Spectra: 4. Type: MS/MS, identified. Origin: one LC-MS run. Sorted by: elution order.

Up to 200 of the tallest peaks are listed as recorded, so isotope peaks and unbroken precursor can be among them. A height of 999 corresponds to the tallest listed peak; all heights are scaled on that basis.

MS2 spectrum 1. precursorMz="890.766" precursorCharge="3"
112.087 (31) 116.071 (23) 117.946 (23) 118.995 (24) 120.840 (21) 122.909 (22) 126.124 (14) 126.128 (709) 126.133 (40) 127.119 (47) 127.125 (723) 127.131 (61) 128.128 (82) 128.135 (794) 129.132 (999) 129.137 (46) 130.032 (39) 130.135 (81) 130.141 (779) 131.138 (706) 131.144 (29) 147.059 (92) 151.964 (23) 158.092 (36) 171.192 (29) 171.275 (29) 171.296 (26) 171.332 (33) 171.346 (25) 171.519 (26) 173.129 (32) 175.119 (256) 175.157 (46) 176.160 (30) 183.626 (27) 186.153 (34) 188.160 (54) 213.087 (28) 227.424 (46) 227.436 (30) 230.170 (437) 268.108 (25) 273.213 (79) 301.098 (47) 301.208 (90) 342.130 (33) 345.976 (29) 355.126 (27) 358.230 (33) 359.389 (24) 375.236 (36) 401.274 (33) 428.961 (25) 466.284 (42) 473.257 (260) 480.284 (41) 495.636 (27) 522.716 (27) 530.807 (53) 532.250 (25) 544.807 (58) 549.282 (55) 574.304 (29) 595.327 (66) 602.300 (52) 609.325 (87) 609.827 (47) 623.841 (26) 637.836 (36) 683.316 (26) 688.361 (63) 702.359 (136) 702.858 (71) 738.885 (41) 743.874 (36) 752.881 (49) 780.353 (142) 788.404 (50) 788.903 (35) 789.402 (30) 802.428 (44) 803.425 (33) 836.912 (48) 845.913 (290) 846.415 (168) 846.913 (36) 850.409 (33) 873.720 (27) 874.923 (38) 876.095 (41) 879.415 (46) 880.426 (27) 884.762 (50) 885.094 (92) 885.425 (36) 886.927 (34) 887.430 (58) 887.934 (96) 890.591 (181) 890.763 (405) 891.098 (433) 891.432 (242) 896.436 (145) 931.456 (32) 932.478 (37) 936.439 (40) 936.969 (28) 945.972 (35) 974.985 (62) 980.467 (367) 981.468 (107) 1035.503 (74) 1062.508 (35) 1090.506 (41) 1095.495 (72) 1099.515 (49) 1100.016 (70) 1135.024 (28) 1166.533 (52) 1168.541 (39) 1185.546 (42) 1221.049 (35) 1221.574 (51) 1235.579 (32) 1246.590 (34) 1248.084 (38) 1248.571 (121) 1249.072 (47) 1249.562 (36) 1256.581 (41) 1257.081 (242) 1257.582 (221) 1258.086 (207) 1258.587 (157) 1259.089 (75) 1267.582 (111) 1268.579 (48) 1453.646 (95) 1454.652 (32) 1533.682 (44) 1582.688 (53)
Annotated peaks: y1 = 175.119, y3 = 375.236, y4 = 549.282, y6 = 780.353, y7 = 879.415, y8 = 980.467, y9 = 1095.495, y10 = 1166.533, y11 = 1267.582, y13 = 1453.646, y14 = 1582.688, y17++ = 1099.515, y19++ = 1185.546, b1 = 301.208, b2 = 358.230, b3 = 473.257, b4 = 602.300, b5++ = 480.284, b6++ = 544.807, b7++ = 609.325, b8++ = 637.836, b9++ = 702.359, b10++ = 752.881, b11++ = 788.404, b12++ = 845.913, b13++ = 896.436, b14++ = 945.972, y1-NH3 = 158.092, y17-H2O++ = 1090.506, b10-H2O++ = 743.874, b12-H2O++ = 836.912, b13-H2O++ = 887.430, b14-H2O++ = 936.969, a1 = 273.213, a4 = 574.304, precursor-H2O+++ = 884.762, precursor-NH3+++ = 885.094, precursor+++ = 890.763, R-NH3 immonium = 112.087, intact tag = 230.170, reporter = 126.124, reporter = 126.128, reporter = 126.133, reporter = 127.119, reporter = 127.125, reporter = 127.131, reporter = 128.128, reporter = 128.135, reporter = 129.132, reporter = 129.137, reporter = 130.135, reporter = 130.141, reporter = 131.138, reporter = 131.144, b7++ isotope = 609.827, b9++ isotope = 702.858, b11++ isotope = 788.903, b11++ 2nd isotope = 789.402, b12++ isotope = 846.415, b12++ 2nd isotope = 846.913, y7 isotope = 880.426, precursor-NH3+++ isotope = 885.425, b13-H2O++ isotope = 887.934, precursor+++ isotope = 891.098, precursor+++ 2nd isotope = 891.432, y8 isotope = 981.468, y17++ isotope = 1100.016, y11 isotope = 1268.579, y13 isotope = 1454.652
Peptide candidates:
* [+229.1629]-AGN[+0.9840]EK[+229.1629]EEGETADTVGC[+71.0371]C[+71.0371]SLR	probable, 90%
Source protein: DNA topoisomerase 1 (TOP1, P11387)

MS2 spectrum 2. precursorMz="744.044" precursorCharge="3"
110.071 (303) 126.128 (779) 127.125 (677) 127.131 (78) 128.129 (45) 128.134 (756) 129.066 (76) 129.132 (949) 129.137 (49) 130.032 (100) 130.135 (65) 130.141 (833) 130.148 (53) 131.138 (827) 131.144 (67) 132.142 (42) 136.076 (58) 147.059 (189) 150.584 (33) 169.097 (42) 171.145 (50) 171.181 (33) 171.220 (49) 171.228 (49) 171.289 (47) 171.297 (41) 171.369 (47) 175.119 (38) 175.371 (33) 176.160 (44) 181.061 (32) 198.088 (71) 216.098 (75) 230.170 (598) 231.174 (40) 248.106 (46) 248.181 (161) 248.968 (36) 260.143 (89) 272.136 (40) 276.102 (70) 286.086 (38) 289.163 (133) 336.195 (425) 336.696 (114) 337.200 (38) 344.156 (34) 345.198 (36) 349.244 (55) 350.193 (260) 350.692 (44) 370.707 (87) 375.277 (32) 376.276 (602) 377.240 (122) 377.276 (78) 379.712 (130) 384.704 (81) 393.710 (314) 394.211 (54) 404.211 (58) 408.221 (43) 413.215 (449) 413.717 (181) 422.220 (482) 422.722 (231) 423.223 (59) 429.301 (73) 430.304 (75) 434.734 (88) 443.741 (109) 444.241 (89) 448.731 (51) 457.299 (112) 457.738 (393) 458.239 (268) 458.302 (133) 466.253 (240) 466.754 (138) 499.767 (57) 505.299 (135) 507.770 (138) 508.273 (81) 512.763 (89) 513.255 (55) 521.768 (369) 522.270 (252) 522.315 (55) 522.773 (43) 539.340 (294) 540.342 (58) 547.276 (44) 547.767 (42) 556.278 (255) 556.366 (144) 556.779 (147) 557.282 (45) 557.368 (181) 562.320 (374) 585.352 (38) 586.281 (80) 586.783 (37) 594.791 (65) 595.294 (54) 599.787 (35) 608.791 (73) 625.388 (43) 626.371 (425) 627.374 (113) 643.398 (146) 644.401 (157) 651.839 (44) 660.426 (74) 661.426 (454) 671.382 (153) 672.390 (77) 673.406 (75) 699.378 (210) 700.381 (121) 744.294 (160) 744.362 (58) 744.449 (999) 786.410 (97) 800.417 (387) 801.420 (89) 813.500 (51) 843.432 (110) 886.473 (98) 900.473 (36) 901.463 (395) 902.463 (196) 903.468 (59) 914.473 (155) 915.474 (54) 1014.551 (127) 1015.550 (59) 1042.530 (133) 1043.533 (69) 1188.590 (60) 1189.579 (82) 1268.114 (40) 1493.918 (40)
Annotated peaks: y1 = 376.276, y2 = 539.340, y3 = 626.371, y4 = 800.417, y5 = 901.463, y6 = 1014.551, y7 = 1188.590, b1 = 377.240, b2 = 505.299, b3 = 562.320, b4 = 699.378, b4++ = 350.193, b5 = 786.410, b5++ = 393.710, b6 = 843.432, b6++ = 422.220, b7 = 914.473, b7++ = 457.738, b8 = 1042.530, b8++ = 521.768, b9++ = 608.791, y2-NH3 = 522.315, b5-H2O++ = 384.704, b6-H2O++ = 413.215, b7-H2O++ = 448.731, b8-H2O++ = 512.763, b8-NH3++ = 513.255, b9-H2O++ = 599.787, a1 = 349.244, a4 = 671.382, a7 = 886.473, GA internal = 129.066, SGA-H2O internal = 198.088, SGA internal = 216.098, TC[+71.0371]-CO internal = 248.106, TC[+71.0371] internal = 276.102, SGAQ internal = 344.156, H immonium = 110.071, Y immonium = 136.076, intact tag = 230.170, reporter = 126.128, reporter = 127.125, reporter = 127.131, reporter = 128.129, reporter = 128.134, reporter = 129.132, reporter = 129.137, reporter = 130.135, reporter = 130.141, reporter = 130.148, reporter = 131.138, reporter = 131.144, reporter isotope = 132.142, intact tag isotope = 231.174, b4++ isotope = 350.692, y1 isotope = 377.276, b5++ isotope = 394.211, b6-H2O++ isotope = 413.717, b6++ isotope = 422.722, b6++ 2nd isotope = 423.223, b7++ isotope = 458.239, b8++ isotope = 522.270, b8++ 2nd isotope = 522.773, y2 isotope = 540.342, y3 isotope = 627.374, a4 isotope = 672.390, b4 isotope = 700.381, y4 isotope = 801.420, y5 isotope = 902.463, y5 2nd isotope = 903.468, b7 isotope = 915.474, y6 isotope = 1015.550, b8 isotope = 1043.533
Peptide candidates:
* [+229.1629]-FQGHSGAQC[+71.0371]ITC[+71.0371]SYK[+229.1629]	probable, 90%
Source protein: FACT complex subunit SSRP1 (SSRP1, Q08945)

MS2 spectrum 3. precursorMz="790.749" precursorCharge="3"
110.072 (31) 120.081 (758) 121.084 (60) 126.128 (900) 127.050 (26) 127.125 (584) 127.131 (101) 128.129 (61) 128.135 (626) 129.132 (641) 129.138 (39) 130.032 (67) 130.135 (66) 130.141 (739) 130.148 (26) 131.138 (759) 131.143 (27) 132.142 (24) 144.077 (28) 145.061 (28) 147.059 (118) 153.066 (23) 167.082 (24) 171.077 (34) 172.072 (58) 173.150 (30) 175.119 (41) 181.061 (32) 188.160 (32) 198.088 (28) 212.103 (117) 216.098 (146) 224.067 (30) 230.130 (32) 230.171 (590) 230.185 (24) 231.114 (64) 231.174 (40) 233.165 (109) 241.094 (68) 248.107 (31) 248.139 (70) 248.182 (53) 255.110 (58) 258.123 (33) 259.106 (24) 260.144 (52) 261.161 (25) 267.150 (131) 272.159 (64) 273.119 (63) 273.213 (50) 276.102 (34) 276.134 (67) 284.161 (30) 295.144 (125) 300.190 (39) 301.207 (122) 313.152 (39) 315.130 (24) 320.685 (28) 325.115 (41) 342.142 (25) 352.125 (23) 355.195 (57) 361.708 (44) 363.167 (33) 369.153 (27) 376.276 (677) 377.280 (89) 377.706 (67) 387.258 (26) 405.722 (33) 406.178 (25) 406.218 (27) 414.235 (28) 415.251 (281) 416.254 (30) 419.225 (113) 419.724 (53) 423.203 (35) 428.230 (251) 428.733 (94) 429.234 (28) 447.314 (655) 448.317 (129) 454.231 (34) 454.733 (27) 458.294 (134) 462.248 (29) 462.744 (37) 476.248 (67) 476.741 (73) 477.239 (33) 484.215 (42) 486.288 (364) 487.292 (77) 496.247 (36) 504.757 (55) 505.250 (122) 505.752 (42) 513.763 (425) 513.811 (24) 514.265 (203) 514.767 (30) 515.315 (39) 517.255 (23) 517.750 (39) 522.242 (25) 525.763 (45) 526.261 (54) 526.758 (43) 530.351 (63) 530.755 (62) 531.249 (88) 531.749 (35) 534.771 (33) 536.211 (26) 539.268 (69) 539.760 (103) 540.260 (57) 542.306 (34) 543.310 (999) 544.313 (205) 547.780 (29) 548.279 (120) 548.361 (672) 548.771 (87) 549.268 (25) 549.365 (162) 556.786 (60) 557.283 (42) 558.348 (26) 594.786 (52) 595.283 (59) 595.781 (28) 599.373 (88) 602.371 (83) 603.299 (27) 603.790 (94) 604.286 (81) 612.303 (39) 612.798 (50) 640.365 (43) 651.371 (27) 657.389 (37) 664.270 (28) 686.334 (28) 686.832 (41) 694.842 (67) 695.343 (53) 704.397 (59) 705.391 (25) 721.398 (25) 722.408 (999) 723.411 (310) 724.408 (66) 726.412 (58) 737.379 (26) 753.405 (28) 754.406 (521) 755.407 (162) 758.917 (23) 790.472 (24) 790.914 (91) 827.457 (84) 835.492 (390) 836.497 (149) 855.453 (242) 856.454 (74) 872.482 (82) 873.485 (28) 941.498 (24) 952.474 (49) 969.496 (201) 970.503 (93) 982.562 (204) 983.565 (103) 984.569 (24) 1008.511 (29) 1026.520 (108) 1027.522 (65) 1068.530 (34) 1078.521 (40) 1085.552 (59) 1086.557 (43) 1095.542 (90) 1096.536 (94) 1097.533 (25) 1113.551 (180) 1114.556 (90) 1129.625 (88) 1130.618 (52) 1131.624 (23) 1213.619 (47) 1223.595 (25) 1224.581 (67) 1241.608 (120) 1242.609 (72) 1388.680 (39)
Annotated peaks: y1 = 376.276, y2 = 447.314, y3 = 548.361, y4 = 722.408, y4++ = 361.708, y5 = 835.492, y6 = 982.562, y7 = 1129.625, b1 = 301.207, b2 = 415.251, b3 = 486.288, b4 = 543.310, b5 = 640.365, b6 = 754.406, b7 = 855.453, b8 = 969.496, b9 = 1026.520, b10 = 1113.551, b11 = 1241.608, b12 = 1388.680, y3-H2O = 530.351, y4-H2O = 704.397, b6-NH3 = 737.379, b8-NH3 = 952.474, b9-H2O = 1008.511, b10-H2O = 1095.542, b11-H2O = 1223.595, b11-NH3 = 1224.581, a1 = 273.213, a2 = 387.258, a3 = 458.294, a4 = 515.315, a6 = 726.412, a7 = 827.457, a8 = 941.498, a10 = 1085.552, a11 = 1213.619, GS-H2O internal = 127.050, NG-CO internal = 144.077, GS internal = 145.061, NG internal = 172.072, NT-H2O internal = 198.088, PN internal = 212.103, NT internal = 216.098, FI-CO internal = 233.165, NGS-H2O internal = 241.094, C[+71.0371]T-CO internal = 248.107, QF-CO internal = 248.139, TNG-H2O internal = 255.110, NGS internal = 259.106, FI internal = 261.161, FF-CO internal = 267.150, TNG internal = 273.119, C[+71.0371]T internal = 276.102, QF internal = 276.134, FF internal = 295.144, PNT internal = 313.152, SQF internal = 363.167, QFF internal = 423.203, PNTNG internal = 484.215, F immonium = 120.081, intact tag = 230.171, reporter = 126.128, reporter = 127.125, reporter = 127.131, reporter = 128.129, reporter = 128.135, reporter = 129.132, reporter = 129.138, reporter = 130.135, reporter = 130.141, reporter = 130.148, reporter = 131.138, reporter = 131.143, F immonium isotope = 121.084, reporter isotope = 132.142, intact tag isotope = 231.174, y1 isotope = 377.280, b2 isotope = 416.254, y2 isotope = 448.317, b3 isotope = 487.292, b4 isotope = 544.313, y3 isotope = 549.365, y4 isotope = 723.411, y4 2nd isotope = 724.408, b6 isotope = 755.407, y5 isotope = 836.497, b7 isotope = 856.454, b8 isotope = 970.503, y6 isotope = 983.565, y6 2nd isotope = 984.569, b9 isotope = 1027.522, a10 isotope = 1086.557, b10-H2O isotope = 1096.536, b10-H2O 2nd isotope = 1097.533, b10 isotope = 1114.556, b11 isotope = 1242.609
Peptide candidates:
* [+229.1629]-ANAGPNTNGSQFFIC[+71.0371]TAK[+229.1629]	probable, 90%

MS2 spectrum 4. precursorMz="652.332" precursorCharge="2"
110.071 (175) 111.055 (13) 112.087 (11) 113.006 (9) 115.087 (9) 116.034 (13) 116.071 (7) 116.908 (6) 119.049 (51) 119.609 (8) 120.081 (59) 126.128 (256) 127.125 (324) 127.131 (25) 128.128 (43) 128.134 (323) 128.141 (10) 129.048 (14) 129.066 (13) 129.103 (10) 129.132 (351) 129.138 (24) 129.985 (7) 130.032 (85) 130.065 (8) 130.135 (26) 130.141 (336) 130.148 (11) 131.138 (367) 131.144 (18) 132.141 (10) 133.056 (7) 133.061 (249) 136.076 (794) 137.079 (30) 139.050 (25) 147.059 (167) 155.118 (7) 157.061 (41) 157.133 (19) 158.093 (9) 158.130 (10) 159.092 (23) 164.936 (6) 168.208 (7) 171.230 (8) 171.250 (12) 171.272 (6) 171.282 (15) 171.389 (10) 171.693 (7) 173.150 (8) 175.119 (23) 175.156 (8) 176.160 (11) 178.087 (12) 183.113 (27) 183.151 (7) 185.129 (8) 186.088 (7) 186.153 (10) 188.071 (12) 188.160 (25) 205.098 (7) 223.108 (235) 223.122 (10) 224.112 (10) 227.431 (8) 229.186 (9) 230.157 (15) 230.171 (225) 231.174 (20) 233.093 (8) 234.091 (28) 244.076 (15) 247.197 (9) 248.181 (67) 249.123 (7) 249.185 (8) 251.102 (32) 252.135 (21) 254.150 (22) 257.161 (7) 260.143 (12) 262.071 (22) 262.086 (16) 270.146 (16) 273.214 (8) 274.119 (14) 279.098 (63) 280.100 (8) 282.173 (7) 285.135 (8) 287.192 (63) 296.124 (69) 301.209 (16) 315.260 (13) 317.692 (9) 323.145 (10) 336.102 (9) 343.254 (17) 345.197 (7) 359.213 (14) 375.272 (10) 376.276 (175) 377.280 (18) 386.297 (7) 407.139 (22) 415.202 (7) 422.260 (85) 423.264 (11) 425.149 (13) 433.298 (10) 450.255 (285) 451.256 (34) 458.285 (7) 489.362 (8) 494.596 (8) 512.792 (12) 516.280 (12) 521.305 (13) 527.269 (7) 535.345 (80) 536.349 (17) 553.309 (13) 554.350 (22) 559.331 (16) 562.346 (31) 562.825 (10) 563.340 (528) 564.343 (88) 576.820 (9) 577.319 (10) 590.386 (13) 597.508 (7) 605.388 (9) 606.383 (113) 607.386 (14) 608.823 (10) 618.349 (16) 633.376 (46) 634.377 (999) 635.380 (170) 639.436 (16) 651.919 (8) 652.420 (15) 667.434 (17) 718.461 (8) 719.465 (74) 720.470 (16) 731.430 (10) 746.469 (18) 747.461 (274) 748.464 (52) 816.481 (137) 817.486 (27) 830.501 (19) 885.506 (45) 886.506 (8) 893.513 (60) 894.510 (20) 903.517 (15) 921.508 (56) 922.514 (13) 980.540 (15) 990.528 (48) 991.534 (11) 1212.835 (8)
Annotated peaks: y1 = 133.061, y2 = 296.124, b1 = 287.192, b2 = 450.255, b3 = 563.340, b4 = 634.377, b5 = 747.461, b6 = 921.508, y1-NH3 = 116.034, y2-NH3 = 279.098, b7-H2O = 990.528, a2 = 422.260, a3 = 535.345, a4 = 606.383, a5 = 719.465, a6 = 893.513, LA-CO internal = 157.133, LA internal = 185.129, SY-CO internal = 223.108, SY-H2O internal = 233.093, C[+71.0371]S-CO internal = 234.091, C[+71.0371]S-H2O internal = 244.076, SY internal = 251.102, C[+71.0371]S internal = 262.086, C[+71.0371]SY-H2O internal = 407.139, C[+71.0371]SY internal = 425.149, Y immonium = 136.076, intact tag = 230.171, reporter = 126.128, reporter = 127.125, reporter = 127.131, reporter = 128.128, reporter = 128.134, reporter = 128.141, reporter = 129.132, reporter = 129.138, reporter = 130.135, reporter = 130.141, reporter = 130.148, reporter = 131.138, reporter = 131.144, reporter isotope = 132.141, Y immonium isotope = 137.079, SY-CO internal isotope = 224.112, intact tag isotope = 231.174, y2-NH3 isotope = 280.100, a2 isotope = 423.264, b2 isotope = 451.256, a3 isotope = 536.349, b3 isotope = 564.343, a4 isotope = 607.386, b4 isotope = 635.380, a5 isotope = 720.470, b5 isotope = 748.464, a6 isotope = 894.510, b6 isotope = 922.514, b7-H2O isotope = 991.534
Peptide candidates:
* [+229.1629]-GYLALC[+71.0371]SYN	probable, 90%
Source protein: Cell division cycle protein 27 homolog (CDC27, P30260)

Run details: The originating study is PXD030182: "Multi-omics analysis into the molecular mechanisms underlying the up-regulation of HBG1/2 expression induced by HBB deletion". Origin (species): Homo sapiens. Sample details: strain: HUDEP2; material: cells; mixed conditions: wild type and HBB knockout. Cleavage enzyme: trypsin. For these measurements the instrument was LTQ Orbitrap and fragmentation was done by HCD.